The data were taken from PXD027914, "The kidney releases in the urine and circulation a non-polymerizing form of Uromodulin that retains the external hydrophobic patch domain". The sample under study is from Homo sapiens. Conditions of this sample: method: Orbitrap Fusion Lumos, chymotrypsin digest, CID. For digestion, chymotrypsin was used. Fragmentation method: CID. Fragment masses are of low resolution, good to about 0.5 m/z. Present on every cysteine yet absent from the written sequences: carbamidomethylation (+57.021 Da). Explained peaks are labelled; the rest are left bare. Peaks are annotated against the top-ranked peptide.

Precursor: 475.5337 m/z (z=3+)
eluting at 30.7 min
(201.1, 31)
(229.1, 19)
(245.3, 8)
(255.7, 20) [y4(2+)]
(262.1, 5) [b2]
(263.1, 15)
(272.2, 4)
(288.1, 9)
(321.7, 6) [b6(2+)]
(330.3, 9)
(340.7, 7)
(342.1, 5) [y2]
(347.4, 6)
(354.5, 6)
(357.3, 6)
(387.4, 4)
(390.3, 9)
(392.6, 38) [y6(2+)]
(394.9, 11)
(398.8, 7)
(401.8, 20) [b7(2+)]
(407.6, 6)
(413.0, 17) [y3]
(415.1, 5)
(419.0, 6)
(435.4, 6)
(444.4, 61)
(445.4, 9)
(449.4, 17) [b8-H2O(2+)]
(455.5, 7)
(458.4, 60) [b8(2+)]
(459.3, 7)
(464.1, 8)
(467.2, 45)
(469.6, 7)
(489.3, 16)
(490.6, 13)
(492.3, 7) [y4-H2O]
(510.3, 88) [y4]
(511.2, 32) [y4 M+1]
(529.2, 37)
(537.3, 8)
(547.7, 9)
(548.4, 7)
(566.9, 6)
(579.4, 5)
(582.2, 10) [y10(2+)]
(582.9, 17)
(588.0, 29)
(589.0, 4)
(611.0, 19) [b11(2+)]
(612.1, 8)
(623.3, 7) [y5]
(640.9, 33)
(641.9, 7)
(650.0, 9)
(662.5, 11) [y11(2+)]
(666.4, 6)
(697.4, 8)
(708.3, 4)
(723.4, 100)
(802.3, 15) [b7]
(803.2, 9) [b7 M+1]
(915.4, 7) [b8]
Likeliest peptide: TCGHGECIPAHW
Probability correct: 99%
Alternative assignments: none
Formula: C60H85N19O18S2 | Calculated monoisotopic mass: 1423.5761 Da | Error: +2.2 ppm | Share of listed intensity explained: 38% | Neutral mass: 1423.579 Da